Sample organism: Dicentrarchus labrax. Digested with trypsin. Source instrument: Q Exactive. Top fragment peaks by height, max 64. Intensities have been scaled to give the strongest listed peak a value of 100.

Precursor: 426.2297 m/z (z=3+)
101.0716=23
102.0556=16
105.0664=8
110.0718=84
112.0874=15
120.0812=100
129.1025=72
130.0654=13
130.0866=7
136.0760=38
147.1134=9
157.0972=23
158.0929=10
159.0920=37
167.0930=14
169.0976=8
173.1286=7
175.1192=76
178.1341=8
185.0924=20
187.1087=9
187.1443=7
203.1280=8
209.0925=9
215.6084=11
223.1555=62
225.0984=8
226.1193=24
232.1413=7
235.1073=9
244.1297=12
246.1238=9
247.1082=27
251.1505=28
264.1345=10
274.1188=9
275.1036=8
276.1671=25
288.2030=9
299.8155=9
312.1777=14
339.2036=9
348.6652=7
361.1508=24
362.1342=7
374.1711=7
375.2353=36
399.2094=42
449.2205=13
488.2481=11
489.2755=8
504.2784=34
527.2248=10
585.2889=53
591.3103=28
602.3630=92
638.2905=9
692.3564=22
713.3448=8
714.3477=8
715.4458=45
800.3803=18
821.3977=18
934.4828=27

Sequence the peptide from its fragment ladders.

Precursor m/z 426.2297 at 3+ works out to 1275.667 Da neutral mass.

y series, read from the C-terminus, beginning at water plus a proton (19.018):
y1 175.1192: +156.1014 = R
y2 288.2030: +113.0838 = L/I
y3 375.2353: +87.0323 = S
y4 504.2784: +129.0431 = E
y5 591.3103: +87.0319 = S
y6 692.3564: +101.0461 = T
y7 821.3977: +129.0413 = E
y8 934.4828: +113.0851 = L/I
Delta (MH+ - last y): 342.19 = tentatively R + W, order unknown

Result: {342.19}LETSESLR, incomplete where a mass is shown. Each L may be isoleucine.

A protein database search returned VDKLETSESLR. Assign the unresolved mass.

The gap of 342.19 is VDK, calculated 342.190.
Whole peptide: calculated 1275.667 Da, measured 1275.667.

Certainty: secure
Identified fragments: {"102.0556": "immonium E", "112.0874": "immonium R-NH3", "158.0929": "y1-NH3", "175.1192": "y1", "187.1087": "a2", "244.1297": "y4-NH3^2", "288.2030": "y2", "375.2353": "y3", "504.2784": "y4", "591.3103": "y5", "692.3564": "y6", "821.3977": "y7", "934.4828": "y8"}